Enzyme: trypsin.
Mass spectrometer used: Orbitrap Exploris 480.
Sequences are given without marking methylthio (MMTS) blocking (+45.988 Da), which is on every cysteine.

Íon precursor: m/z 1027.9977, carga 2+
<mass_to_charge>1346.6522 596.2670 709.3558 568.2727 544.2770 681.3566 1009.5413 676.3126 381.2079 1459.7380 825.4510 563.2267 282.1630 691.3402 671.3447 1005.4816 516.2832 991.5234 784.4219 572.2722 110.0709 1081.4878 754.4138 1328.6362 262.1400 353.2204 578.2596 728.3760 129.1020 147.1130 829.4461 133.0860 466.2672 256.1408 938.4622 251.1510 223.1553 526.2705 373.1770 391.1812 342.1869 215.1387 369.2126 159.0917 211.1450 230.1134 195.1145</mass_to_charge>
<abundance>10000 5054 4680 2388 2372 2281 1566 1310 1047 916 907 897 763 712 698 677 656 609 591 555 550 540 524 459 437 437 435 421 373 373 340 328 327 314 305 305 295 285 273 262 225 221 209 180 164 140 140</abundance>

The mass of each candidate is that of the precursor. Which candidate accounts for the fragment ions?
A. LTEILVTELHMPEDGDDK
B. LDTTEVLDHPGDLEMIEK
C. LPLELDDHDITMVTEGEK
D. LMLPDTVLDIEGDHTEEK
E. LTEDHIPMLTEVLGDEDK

Answer: E, LTEDHIPMLTEVLGDEDK. A count of matched b and y ions gives 3 for A, 1 for B, 2 for C, 2 for D and 11 for E.

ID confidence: almost certain, 99%
Peak labels: 110.0709 is immonium H, 129.1020 is y1-H2O, 147.1130 is y1, 211.1450 is int IP, 215.1387 is b2, 223.1553 is int HI-CO, 251.1510 is int HI, 262.1400 is y2, 342.1869 is int IPM, 373.1770 is y3-H2O, 391.1812 is y3, 563.2267 is y5, 568.2727 is a5, 572.2722 is int PMLTE, 578.2596 is b5-H2O, 596.2670 is b5, 671.3447 is int PMLTEV, 676.3126 is y6, 681.3566 is a6, 691.3402 is b6-H2O, 709.3558 is b6, 1005.4816 is y9, 1328.6362 is y12-H2O, 1346.6522 is y12, 1459.7380 is y13